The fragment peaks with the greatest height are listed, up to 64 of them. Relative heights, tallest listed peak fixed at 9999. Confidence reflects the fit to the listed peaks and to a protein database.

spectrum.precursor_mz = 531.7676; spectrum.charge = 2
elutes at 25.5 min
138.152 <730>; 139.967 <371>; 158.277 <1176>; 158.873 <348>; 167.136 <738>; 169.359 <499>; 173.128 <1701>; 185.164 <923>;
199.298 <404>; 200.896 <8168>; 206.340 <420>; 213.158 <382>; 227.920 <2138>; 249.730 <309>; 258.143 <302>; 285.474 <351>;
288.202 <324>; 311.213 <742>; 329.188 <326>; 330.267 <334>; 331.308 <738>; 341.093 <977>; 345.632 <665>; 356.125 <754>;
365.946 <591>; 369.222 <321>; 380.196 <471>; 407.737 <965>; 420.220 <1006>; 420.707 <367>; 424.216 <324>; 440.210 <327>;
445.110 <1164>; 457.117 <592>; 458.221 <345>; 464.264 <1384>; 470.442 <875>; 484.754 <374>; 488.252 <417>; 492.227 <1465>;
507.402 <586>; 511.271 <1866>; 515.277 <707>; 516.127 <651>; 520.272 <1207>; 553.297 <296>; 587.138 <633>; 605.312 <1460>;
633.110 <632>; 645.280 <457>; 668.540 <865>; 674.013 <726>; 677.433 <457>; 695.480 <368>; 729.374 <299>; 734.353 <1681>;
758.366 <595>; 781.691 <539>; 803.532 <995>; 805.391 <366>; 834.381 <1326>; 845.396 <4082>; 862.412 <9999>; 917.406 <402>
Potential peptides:
1. SLGAEISEEK, secure
Mods: none
Molecular formula: C44H75N11O19
Explained intensity: 28%
Bond coverage: 6 of 9
From protein: Eukaryotic translation initiation factor 3 subunit M (101737255, A0A8R1WIC7)
Location: 25-34
Taxon: Bombyx mori
Neutral mass: 1061.521 Da
Order taken from the database: S7-K10
Ions assigned:
  862.412 y8
  173.128 a2
  734.353 y6
  492.227 y4
  605.312 y5
  488.252 y9(2+)
  805.391 y7
  458.221 b5
  440.210 b5-18
  258.143 b3
  553.297 b6-18

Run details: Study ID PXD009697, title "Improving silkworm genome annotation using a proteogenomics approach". Sample organism: Bombyx mori. Protease for the digest: trypsin. The mass spectrometer was LTQ Orbitrap.